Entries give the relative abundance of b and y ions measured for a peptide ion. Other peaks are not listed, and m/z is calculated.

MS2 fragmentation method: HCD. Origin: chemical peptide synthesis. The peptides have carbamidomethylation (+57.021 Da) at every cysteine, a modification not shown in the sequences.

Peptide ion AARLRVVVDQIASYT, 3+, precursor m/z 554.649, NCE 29
120.066 28% <y1>
283.129 14% <y2>
433.290 2% <b8^2>
490.804 51% <b9^2>
554.833 67% <b10^2>
611.375 40% <b11^2>
646.893 69% <b12^2>
690.410 100% <b13^2>
771.941 27% <b14^2>

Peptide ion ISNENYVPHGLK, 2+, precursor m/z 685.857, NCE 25
147.113 5% <y1>
201.123 8% <b2>
260.197 2% <y2>
315.166 5% <b3>
317.218 13% <y3>
444.209 10% <b4>
454.277 5% <y4>
464.256 2% <y8^2>
528.777 2% <y9^2>
551.330 100% <y5>
558.252 5% <b5>
585.799 29% <y10^2>
612.804 1% <b11^2>
629.315 35% <y11^2>
650.398 29% <y6>
721.315 8% <b6>
813.462 19% <y7>
820.384 11% <b7>
927.505 28% <y8>
1054.495 4% <b9>
1056.547 11% <y9>
1111.517 2% <b10>
1170.590 9% <y10>
1224.601 3% <b11>
1257.622 7% <y11>

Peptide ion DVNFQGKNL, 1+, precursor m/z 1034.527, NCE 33
215.103 29% <b2>
246.145 11% <y2>
329.146 100% <b3>
374.240 20% <y3>
431.261 34% <y4>
476.214 41% <b4>
559.320 10% <y5>
604.273 7% <b5>
661.294 11% <b6>
706.388 10% <y6>
789.389 5% <b7>
820.431 7% <y7>
903.432 15% <b8>
919.500 2% <y8>

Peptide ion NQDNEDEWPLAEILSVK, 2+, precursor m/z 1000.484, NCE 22
147.113 12% <y1>
243.109 45% <b2>
246.181 6% <y2>
333.213 30% <y3>
358.136 11% <b3>
446.297 13% <y4>
472.179 9% <b4>
559.381 14% <y5>
601.221 19% <b5>
688.424 16% <y6>
716.248 12% <b6>
759.461 11% <y7>
845.291 20% <b7>
969.598 100% <y9>
1031.370 29% <b8>
1155.677 27% <y10>
1284.720 9% <y11>
1312.544 6% <b11>
1399.747 7% <y12>
1441.587 4% <b12>
1642.832 5% <y14>
1757.859 5% <y15>

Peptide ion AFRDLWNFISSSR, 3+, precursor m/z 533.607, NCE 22
218.611 1% <y4^2>
262.151 2% <y2>
275.153 7% <y5^2>
348.687 5% <y6^2>
349.183 9% <y3>
375.214 2% <b3>
395.206 6% <b6^2>
405.709 4% <y7^2>
436.215 100% <y4>
452.227 17% <b7^2>
490.241 3% <b4>
525.761 34% <b8^2>
549.299 54% <y5>
582.303 7% <b9^2>
603.325 5% <b5>
625.819 2% <b10^2>
690.855 1% <y11^2>
696.367 17% <y6>
789.404 11% <b6>
810.410 8% <y7>
903.447 18% <b7>
1050.516 17% <b8>

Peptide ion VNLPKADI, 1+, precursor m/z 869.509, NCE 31
214.119 23% <b2>
327.203 7% <b3>
424.255 1% <b4>
446.261 8% <y4>
543.314 100% <y5>
552.350 1% <b5>
623.388 17% <b6>
656.398 13% <y6>
738.414 14% <b7>
770.441 2% <y7>

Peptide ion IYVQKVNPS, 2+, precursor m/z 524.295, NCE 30
106.050 7% <y1>
203.103 100% <y2>
277.155 63% <b2>
317.146 6% <y3>
376.223 6% <b3>
386.222 9% <y7^2>
416.214 4% <y4>
467.753 4% <y8^2>
544.309 19% <y5>
632.377 5% <b5>
672.367 33% <y6>
731.445 7% <b6>
771.436 80% <y7>
845.488 13% <b7>
934.499 21% <y8>

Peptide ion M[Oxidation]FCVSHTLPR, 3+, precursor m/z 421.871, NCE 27
175.119 11% <y1>
272.172 40% <y2>
295.111 8% <b2>
312.185 32% <y5^2>
355.701 58% <y6^2>
385.256 33% <y3>
389.654 1% <b6^2>
405.235 48% <y7^2>
455.142 4% <b3>
485.250 100% <y8^2>
486.303 91% <y4>
558.785 43% <y9^2>
623.362 18% <y5>
641.242 1% <b5>
710.394 34% <y6>
809.463 9% <y7>

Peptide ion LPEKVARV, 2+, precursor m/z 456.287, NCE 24
211.144 5% <b2>
340.187 4% <b3>
345.224 4% <y3>
351.219 4% <y6^2>
397.748 5% <b7^2>
399.745 100% <y7^2>
444.293 9% <y4>
468.282 3% <b4>
567.350 1% <b5>
572.388 8% <y5>
701.430 17% <y6>
798.483 8% <y7>

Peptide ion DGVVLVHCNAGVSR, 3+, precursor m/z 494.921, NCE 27
173.056 7% <b2>
175.119 1% <y1>
262.151 2% <y2>
272.124 22% <b3>
371.193 4% <b4>
418.241 7% <y4>
450.709 43% <y8^2>
484.277 1% <b5>
489.278 3% <y5>
500.243 30% <y9^2>
556.785 42% <y10^2>
603.321 5% <y6>
606.319 100% <y11^2>
655.854 6% <y12^2>
684.364 1% <y13^2>
763.352 13% <y7>
900.410 8% <y8>
999.479 2% <y9>

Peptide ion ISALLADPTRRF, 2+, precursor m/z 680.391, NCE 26
166.086 8% <y1>
201.123 2% <b2>
272.160 7% <b3>
322.187 3% <y2>
385.245 18% <b4>
396.212 3% <y6^2>
488.272 4% <y8^2>
498.329 7% <b5>
569.366 3% <b6>
580.333 4% <y10^2>
597.851 15% <b11^2>
623.849 2% <y11^2>
676.389 100% <y5>
684.393 43% <b7>
791.416 3% <y6>
862.453 2% <y7>
975.537 2% <y8>
1038.594 3% <b10>

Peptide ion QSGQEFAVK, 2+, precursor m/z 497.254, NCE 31
147.113 100% <y1>
216.098 13% <b2>
246.181 50% <y2>
273.119 37% <b3>
317.218 47% <y3>
361.198 3% <y6^2>
433.224 2% <y8^2>
464.287 60% <y4>
593.329 57% <y5>
721.388 11% <y6>
778.409 54% <y7>
847.394 2% <b8>
865.441 32% <y8>